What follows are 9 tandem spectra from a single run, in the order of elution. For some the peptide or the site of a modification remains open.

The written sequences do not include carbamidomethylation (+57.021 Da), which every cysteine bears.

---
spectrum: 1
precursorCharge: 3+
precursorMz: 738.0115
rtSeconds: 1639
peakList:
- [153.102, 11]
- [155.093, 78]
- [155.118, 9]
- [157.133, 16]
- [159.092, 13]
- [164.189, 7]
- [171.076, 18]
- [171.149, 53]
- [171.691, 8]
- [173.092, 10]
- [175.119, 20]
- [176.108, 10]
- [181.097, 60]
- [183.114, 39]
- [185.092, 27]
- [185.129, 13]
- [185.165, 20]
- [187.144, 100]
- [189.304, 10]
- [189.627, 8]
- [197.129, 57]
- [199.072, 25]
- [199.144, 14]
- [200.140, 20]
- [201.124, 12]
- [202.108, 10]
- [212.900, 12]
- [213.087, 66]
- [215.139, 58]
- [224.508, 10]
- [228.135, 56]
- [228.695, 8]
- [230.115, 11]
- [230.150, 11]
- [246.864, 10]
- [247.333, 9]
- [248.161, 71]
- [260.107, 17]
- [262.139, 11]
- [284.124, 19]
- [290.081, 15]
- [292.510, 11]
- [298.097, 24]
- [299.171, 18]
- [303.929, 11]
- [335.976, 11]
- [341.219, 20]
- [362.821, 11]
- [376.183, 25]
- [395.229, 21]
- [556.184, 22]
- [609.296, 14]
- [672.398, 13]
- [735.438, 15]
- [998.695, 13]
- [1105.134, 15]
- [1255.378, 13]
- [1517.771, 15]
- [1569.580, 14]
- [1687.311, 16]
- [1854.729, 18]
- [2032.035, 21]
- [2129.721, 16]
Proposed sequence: HCEEHVCEPDAINLLFTK
Confidence: 65%
Neutral mass: 2211.013 Da
Annotation:
230.150	y2-H2O
248.161	y2
298.097	b2
395.229	y3
556.184	b4
735.438	y6

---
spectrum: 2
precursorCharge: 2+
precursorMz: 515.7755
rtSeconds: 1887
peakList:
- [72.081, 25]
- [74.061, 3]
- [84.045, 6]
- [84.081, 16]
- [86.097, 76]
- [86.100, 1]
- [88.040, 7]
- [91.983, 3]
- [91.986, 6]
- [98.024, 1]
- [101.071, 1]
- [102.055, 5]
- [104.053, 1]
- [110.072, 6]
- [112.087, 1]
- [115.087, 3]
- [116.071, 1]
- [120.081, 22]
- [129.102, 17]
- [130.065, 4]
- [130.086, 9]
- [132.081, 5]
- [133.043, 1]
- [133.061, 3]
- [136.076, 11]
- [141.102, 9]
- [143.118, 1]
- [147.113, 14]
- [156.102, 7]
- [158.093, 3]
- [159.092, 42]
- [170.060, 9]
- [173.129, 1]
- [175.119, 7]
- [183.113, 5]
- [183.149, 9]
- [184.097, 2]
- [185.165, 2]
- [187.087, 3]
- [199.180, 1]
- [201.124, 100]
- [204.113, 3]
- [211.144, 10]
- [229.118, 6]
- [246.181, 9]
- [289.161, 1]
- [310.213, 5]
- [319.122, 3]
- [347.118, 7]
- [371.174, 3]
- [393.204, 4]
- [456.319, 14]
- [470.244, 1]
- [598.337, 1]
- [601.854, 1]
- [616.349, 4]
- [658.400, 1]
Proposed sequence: DIWCPIVK
Confidence: 80%
Neutral mass: 1029.536 Da
Annotation:
72.081	imm V
84.081	imm K-NH3
86.097	imm L/I
88.040	a1
129.102	y1-H2O
130.086	y1-NH3
133.043	imm C(cam)
147.113	y1
159.092	imm W
183.149	int. PI-CO
201.124	a2
211.144	int. PI
229.118	b2
246.181	y2
310.213	int. PIV
319.122	int. WC-CO
347.118	int. WC
371.174	int. CPI
393.204	y6-NH3 2+
456.319	y4
470.244	int. CPIV
616.349	y5

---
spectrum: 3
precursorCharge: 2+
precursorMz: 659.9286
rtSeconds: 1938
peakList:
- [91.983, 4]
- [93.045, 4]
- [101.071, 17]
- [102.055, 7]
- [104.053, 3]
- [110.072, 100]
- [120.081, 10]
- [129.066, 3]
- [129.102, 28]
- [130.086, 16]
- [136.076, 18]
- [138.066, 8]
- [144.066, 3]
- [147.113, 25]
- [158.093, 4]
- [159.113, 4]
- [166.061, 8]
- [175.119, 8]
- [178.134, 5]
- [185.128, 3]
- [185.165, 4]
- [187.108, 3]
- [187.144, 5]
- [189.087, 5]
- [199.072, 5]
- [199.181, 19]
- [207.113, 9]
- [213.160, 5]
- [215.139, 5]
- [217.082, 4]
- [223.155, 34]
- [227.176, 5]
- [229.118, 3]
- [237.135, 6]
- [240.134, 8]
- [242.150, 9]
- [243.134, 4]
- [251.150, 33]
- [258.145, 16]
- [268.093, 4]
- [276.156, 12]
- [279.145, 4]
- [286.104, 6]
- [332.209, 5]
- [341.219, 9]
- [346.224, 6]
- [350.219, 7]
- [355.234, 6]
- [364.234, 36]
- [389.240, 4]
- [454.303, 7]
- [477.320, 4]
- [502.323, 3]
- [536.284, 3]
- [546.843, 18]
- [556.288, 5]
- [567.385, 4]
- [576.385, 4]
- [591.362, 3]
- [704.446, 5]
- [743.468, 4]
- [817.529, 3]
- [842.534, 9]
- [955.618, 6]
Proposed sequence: IIHIVIQLIEK
Confidence: 99%
Calculated mass: 1317.8384 Da
Mass error: +3.2 ppm
Bonds covered: 8 of 10
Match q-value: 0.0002
Species: Vibrio anguillarum
Neutral mass: 1317.843 Da
Annotation:
101.071	imm Q
102.055	imm E
110.072	imm H
129.102	y1-H2O
130.086	y1-NH3
147.113	y1
185.165	int. IV-CO
199.181	a2
213.160	int. IV
215.139	int. IE-CO
223.155	int. IH-CO
227.176	b2
242.150	int. IQ
243.134	int. IE
251.150	int. IH
258.145	y2-H2O
276.156	y2
341.219	int. VIQ
346.224	b3-H2O
350.219	int. HIV
355.234	int. IQL
364.234	b3
389.240	y3
454.303	int. IVIQ
477.320	b4
502.323	y4
546.843	y9 2+
576.385	b5
743.468	y6
817.529	b7
842.534	y7
955.618	y8

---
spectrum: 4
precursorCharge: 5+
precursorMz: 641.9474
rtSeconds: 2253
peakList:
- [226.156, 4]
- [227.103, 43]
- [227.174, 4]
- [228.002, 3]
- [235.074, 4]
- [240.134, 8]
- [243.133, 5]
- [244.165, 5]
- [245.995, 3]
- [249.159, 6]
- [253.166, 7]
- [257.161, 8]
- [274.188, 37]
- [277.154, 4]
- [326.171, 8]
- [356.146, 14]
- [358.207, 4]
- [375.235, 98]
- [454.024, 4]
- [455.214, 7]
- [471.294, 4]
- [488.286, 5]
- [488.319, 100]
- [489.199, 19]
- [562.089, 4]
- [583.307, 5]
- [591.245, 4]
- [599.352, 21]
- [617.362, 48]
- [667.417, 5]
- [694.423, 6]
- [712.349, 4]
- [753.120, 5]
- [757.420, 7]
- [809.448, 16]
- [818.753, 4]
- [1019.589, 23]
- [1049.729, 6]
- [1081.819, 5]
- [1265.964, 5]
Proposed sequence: VPEEKEEKPEFDPILLRPVDDLELTVR
Confidence: 90%
Calculated mass: 3204.6918 Da
Mass error: +2.7 ppm
Bonds covered: 8 of 26
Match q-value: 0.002
Species: Vibrio anguillarum
Neutral mass: 3204.701 Da
Annotation:
226.156	int. KP
227.103	int. PE
227.174	int. IL
243.133	int. LE
257.161	y2-NH3
274.188	y2
326.171	b3
356.146	int. PEE
358.207	y3-NH3
375.235	y3
455.214	b4
471.294	y4-NH3
488.319	y4
489.199	int. PEFD
583.307	b5
599.352	y5-H2O
617.362	y5
712.349	b6

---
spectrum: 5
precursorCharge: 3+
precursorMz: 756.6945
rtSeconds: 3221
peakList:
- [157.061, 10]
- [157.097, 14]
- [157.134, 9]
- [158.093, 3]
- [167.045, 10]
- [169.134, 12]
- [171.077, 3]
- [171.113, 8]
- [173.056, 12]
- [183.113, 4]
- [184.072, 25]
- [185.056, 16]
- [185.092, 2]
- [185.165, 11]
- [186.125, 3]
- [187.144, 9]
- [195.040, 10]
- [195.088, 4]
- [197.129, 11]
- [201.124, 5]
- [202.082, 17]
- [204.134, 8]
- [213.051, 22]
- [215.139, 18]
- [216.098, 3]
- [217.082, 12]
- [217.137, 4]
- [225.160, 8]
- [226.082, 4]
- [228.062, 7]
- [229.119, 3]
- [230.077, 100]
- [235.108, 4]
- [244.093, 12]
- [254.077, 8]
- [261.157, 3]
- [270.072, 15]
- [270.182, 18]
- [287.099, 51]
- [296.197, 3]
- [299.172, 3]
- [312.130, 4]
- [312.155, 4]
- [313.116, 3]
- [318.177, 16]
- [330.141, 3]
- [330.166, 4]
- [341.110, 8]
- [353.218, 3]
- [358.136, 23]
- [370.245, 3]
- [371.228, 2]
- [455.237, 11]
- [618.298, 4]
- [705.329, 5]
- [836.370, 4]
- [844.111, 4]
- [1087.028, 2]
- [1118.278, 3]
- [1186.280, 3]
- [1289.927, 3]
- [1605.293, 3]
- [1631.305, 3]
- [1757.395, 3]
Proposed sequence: NDGALGVITDFTDIMSYHGNK
Confidence: 90%
Calculated mass: 2267.0528 Da
Mass error: +3.9 ppm
Bonds covered: 9 of 20
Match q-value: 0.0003
Species: Vibrio anguillarum
Neutral mass: 2267.062 Da
Annotation:
157.097	int. GV
171.113	int. LG
173.056	int. DG
187.144	int. IT-CO
195.088	int. HG
197.129	int. IT-H2O
201.124	int. DI-CO
202.082	a2
213.051	b2-NH3
215.139	int. IT
217.082	int. TD
229.119	int. DI
230.077	b2
244.093	int. DGA
261.157	y2
270.072	b3-NH3
270.182	int. LGV
287.099	b3
299.172	int. GALG
312.155	int. ITD-H2O
318.177	y3
330.141	a4
330.166	int. ITD
341.110	b4-NH3
358.136	b4
371.228	int. GVIT
455.237	y4
618.298	y5
705.329	y6
836.370	y7

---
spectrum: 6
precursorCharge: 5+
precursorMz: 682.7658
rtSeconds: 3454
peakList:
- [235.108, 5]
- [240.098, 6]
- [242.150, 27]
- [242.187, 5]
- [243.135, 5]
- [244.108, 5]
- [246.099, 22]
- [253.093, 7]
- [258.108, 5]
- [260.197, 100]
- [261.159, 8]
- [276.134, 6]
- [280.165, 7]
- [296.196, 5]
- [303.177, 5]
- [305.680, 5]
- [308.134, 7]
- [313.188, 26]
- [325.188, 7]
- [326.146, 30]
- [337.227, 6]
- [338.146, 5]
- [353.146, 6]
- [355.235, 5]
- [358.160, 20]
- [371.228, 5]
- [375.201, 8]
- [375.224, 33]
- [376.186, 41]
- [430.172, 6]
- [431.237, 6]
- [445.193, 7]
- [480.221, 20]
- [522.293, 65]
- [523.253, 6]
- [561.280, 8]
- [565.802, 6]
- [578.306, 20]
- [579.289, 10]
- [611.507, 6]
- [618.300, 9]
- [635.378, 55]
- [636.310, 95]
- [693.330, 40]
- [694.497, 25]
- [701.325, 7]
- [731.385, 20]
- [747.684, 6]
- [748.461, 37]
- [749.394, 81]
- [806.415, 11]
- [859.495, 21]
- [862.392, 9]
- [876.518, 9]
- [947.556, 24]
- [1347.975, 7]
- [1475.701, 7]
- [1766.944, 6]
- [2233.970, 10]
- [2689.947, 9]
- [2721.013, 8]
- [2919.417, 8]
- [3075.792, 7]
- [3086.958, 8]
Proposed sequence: HSTPGVGLISPPPHHDIYSIEDLAQLIFDLK
Confidence: 90%
Calculated mass: 3408.7718 Da
Mass error: +6.1 ppm
Bonds covered: 12 of 30
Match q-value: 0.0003
Neutral mass: 3408.793 Da
Annotation:
242.150	int. QL
242.187	y2-H2O
243.135	int. IE
253.093	int. HD
260.197	y2
261.159	int. IF
308.134	b3-H2O
313.188	int. LAQ
326.146	b3
355.235	int. QLI
358.160	int. IED
371.228	int. GLIS
375.201	b8 2+
375.224	y3
376.186	int. IFD
445.193	int. SIED
480.221	b5
522.293	y4
561.280	b6-H2O
579.289	b6
618.300	b7-H2O
635.378	y5
636.310	b7
731.385	b8-H2O
748.461	y6
749.394	b8
859.495	y7-NH3
876.518	y7
947.556	y8

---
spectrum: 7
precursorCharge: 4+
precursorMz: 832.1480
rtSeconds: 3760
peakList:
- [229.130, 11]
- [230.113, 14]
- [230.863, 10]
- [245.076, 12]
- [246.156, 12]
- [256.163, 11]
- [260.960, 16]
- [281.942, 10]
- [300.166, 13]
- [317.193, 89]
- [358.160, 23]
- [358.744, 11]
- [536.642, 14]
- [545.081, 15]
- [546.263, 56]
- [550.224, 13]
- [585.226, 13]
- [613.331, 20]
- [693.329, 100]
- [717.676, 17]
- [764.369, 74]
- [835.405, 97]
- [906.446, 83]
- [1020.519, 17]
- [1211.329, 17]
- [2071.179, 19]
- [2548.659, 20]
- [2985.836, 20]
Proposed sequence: RVEIDESLM(+15.99)EDDKEMLEDLIAAAFNDAAR
Confidence: 60%
Other possibilities: RVEIDESLMEDDKEM(+15.99)LEDLIAAAFNDAAR - 30%
Too few site-determining ions to place the modification firmly.
Species: Vibrio anguillarum
Neutral mass: 3324.563 Da
Annotation, taking the likeliest candidate:
229.130	y2-NH3
245.076	int. DE
246.156	y2
300.166	y3-NH3
317.193	y3
358.160	int. EID
546.263	y5
613.331	b5
693.329	y6
764.369	y7
835.405	y8
906.446	y9

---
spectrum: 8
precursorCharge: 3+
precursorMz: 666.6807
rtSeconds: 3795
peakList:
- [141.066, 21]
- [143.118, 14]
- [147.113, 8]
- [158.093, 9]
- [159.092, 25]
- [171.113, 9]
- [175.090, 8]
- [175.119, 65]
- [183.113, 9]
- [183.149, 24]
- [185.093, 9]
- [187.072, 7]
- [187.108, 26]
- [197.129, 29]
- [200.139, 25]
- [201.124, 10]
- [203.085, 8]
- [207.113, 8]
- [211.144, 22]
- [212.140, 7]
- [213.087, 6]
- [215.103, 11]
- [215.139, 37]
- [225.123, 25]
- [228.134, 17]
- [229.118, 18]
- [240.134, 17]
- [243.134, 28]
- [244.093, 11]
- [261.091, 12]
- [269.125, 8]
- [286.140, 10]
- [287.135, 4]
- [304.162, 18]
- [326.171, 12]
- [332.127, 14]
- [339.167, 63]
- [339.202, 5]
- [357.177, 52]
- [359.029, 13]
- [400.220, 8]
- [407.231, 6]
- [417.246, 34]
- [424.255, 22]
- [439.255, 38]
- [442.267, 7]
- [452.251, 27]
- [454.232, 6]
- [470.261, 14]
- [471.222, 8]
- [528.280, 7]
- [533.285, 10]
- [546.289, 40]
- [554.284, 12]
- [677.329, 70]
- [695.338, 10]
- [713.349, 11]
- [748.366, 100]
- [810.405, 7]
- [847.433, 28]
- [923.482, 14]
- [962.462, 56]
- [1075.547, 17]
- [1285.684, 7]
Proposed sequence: ELNIQDPLLDVAMELER
Confidence: 99%
Calculated mass: 1997.0139 Da
Mass error: +3.2 ppm
Bonds covered: 14 of 16
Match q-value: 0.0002
Neutral mass: 1997.020 Da
Annotation:
143.118	int. VA-CO
158.093	y1-NH3
171.113	int. VA
175.090	int. AM-CO
175.119	y1
183.149	int. PL-CO
185.093	int. DP-CO
187.108	int. DV-CO
200.139	int. LN-CO
201.124	int. LD-CO
203.085	int. AM
211.144	int. PL
213.087	int. DP
215.103	int. DV
215.139	a2
225.123	b2-H2O
228.134	int. LN
229.118	int. LD
243.134	b2
244.093	int. QD
261.091	int. ME
286.140	int. DVA
287.135	y2-NH3
304.162	y2
326.171	int. DPL
332.127	int. AME
339.167	y5 2+
357.177	b3
400.220	y3-NH3
417.246	y3
439.255	int. DPLL
442.267	a4
452.251	b4-H2O
454.232	int. IQDP
470.261	b4
471.222	int. NIQD
528.280	y4-H2O
546.289	y4
677.329	y5
695.338	b6-H2O
713.349	b6
748.366	y6
810.405	b7
847.433	y7
923.482	b8
962.462	y8
1075.547	y9
1285.684	y11

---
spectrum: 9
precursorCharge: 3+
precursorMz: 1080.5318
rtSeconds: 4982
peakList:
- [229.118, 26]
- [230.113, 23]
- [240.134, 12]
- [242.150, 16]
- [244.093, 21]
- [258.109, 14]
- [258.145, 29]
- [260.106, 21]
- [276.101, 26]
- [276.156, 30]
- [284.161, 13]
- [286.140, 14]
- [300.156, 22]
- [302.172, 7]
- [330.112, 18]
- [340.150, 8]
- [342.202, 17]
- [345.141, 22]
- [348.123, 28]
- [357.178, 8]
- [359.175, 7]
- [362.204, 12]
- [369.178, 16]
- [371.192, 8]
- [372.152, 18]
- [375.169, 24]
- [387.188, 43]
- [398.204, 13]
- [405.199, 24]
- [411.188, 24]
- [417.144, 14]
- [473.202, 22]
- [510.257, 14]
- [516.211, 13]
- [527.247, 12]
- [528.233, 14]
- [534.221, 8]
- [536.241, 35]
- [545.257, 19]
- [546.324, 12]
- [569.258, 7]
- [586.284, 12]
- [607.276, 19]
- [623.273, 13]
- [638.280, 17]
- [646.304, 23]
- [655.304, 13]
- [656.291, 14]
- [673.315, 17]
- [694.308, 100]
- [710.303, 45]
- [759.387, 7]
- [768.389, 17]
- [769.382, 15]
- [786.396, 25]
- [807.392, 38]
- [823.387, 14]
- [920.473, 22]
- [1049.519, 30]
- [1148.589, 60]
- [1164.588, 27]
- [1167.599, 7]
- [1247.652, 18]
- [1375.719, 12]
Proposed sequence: SITNEQILDAVAEM(+15.99)SVM(+15.99)QVVELISAMEEK
Confidence: 99%
Calculated mass: 3238.5659 Da
Mass error: +2.4 ppm
Bonds covered: 15 of 28
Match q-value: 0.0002
Species: Vibrio anguillarum
Neutral mass: 3238.574 Da
Annotation:
229.118	int. LD
230.113	int. EQ-CO
242.150	int. QI
244.093	int. NE
258.109	int. EQ
258.145	y2-H2O
260.106	y4-NH3 2+
276.101	int. M(+15.99)Q
276.156	y2
284.161	b3-H2O
286.140	int. DAV
300.156	int. LDA
302.172	b3
330.112	int. AEM(+15.99)-H2O
342.202	int. ILD
345.141	int. TNE
348.123	int. AEM(+15.99)
357.178	int. DAVA
371.192	int. EQI
372.152	int. NEQ
375.169	int. VM(+15.99)Q
387.188	y3-H2O
398.204	b4-H2O
405.199	y3
473.202	int. TNEQ
527.247	b5-H2O
528.233	b5-NH3
536.241	y4
545.257	b5
607.276	y5
655.304	b6-H2O
656.291	b6-NH3
673.315	b6
694.308	y6
768.389	b7-H2O
786.396	b7
807.392	y7
920.473	y8
1049.519	y9
1148.589	y10
1167.599	b11-NH3
1247.652	y11
1375.719	y12

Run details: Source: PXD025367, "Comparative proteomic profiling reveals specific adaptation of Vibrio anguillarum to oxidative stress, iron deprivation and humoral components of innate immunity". The sample comes from Vibrio anguillarum. The study examines how the fish pathogen Vibrio anguillarum adapts its proteome to conditions mimicking vibriosis: growth phase, oxidative stress, iron limitation and exposure to salmon serum (complement). Cell pellets and secretomes were profiled by label-free proteomics. The proteins had been digested by trypsin. Instrument: Q Exactive, HCD.